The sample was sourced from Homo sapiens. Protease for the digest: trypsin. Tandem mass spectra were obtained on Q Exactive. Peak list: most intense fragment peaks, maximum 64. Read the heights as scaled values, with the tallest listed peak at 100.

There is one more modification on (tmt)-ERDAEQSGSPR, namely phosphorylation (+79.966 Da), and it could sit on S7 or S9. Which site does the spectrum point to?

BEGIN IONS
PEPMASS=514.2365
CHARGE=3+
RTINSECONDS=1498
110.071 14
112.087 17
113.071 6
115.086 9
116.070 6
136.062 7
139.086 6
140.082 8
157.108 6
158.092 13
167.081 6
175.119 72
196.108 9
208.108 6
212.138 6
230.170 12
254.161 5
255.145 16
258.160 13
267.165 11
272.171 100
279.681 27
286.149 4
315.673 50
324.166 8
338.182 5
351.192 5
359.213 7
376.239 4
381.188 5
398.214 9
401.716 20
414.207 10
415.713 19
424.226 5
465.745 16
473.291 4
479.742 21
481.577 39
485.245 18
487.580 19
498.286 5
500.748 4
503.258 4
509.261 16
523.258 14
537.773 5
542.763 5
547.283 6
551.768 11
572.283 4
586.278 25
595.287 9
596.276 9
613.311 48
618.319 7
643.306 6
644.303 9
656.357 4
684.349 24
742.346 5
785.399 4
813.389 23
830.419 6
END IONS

Position of the modification: S9. Written out: (tmt)-ERDAEQSGS(ph)PR. When tested against b(7)(2+) at 523.258 and b(8)(2+) at 551.768, the placement at S9 holds and the placement at S7 does not.

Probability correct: 0.99
Fragment annotation:
272.171 y(2)
175.119 y(1)
315.673 b(3)(2+)
613.311 b(3)-NH3
481.577 prec-H3PO4(3+)
586.278 b(9)-H3PO4(2+)
684.349 b(4)-NH3
813.389 b(5)-NH3
479.742 b(6)(2+)
415.713 b(5)(2+)
485.245 y(5)-H3PO4
112.087 immonium R-NH3
255.145 y(2)-NH3
523.258 b(7)(2+)
158.092 y(1)-NH3
258.160 b(2)(2+)
230.170 tag ion
551.768 b(8)(2+)
398.214 y(4)-H3PO4
359.213 b(1)
157.108 y(1)-H2O
830.419 b(5)
254.161 y(2)-H2O
542.763 b(8)-H2O(2+)
498.286 b(2)-NH3
742.346 y(7)-H3PO4
351.192 b(4)(2+)